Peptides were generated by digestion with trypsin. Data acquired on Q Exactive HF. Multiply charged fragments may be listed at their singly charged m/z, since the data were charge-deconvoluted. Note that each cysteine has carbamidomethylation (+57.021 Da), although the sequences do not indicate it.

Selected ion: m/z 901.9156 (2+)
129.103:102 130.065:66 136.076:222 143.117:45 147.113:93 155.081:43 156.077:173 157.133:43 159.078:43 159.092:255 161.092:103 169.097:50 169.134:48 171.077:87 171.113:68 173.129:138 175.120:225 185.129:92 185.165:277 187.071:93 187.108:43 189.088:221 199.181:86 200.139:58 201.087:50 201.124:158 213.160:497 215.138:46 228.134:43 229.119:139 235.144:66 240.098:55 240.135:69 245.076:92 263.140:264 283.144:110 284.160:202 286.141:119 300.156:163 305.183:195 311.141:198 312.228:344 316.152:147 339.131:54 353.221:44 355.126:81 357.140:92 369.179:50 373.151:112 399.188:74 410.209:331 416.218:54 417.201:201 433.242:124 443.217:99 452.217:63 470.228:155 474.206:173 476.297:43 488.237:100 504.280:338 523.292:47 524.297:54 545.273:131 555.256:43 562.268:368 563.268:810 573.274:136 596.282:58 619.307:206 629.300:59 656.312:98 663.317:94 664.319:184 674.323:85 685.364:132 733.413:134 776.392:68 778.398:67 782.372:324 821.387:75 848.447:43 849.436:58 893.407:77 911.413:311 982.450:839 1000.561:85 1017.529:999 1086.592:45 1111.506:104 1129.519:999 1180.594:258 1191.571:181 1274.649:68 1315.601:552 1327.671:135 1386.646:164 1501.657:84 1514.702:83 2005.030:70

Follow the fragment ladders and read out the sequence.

A precursor at m/z 901.9156 with charge 2+ means a neutral mass of 1801.817 Da.

y fragments, read from the C-terminus, starting with one water and one proton (19.018):
y1 147.113: +128.095 = K
y3 305.183: +158.070 = a mass that would fit A + S, or G + T
y4 433.242: +128.059 = Q
y5 504.280: +71.038 = A
y6 619.307: +115.027 = D
y7 782.372: +163.065 = Y
y8 911.413: +129.041 = E
y9 982.450: +71.037 = A
y10 1129.519: +147.069 = F
y11 1315.601: +186.082 = W
y12 1386.646: +71.045 = A
y13 1501.657: +115.011 = D
Last y ion to MH+: 301.17 = residues left unassigned

b ladder, starting at 1.007 for a proton, read from the N-terminus:
b2 189.088: +188.081 = a mass that would fit G + M, or S + T
b4 417.201: +228.113 = a mass that would fit D + L/I, or E + V, or M + P
b5 488.237: +71.036 = A
b6 674.323: +186.086 = W
b7 821.387: +147.064 = F

From b 189.088, y 1501.657 and the neutral mass: 113.09 = L/I

These steps get as far as {188.081}LDAWFAEYDAQ{158.070}K, leaving the gaps open. L stands for leucine or isoleucine, which have the same mass.

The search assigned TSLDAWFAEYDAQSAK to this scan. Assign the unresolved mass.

Gap 188.081 -> TS (188.080)
Gap 158.070 -> SA (158.069)
The peptide's calculated mass is 1801.816 Da.

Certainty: very high, 99%
Interpreted peaks: 129.103 = y1-18, 136.076 = imm(Y), 147.113 = y1, 159.078 = internal SA, 159.092 = imm(W), 161.092 = a2, 171.077 = b2-18, 187.071 = internal DA, 189.088 = b2, 200.139 = y2-18, 201.087 = internal AE, 201.124 = y2-17, 229.119 = internal LD, 284.160 = b3-18, 300.156 = internal LDA, 305.183 = y3, 316.152 = internal SLD, 373.151 = internal DAW, 399.188 = b4-18, 416.218 = y4-17, 417.201 = b4, 433.242 = y4, 470.228 = b5-18, 488.237 = b5, 504.280 = y5, 619.307 = y6, 656.312 = b6-18, 674.323 = b6, 782.372 = y7, 821.387 = b7, 893.407 = parent-17^2+, 911.413 = y8, 982.450 = y9, 1111.506 = y10-18, 1129.519 = y10, 1315.601 = y11, 1386.646 = y12, 1501.657 = y13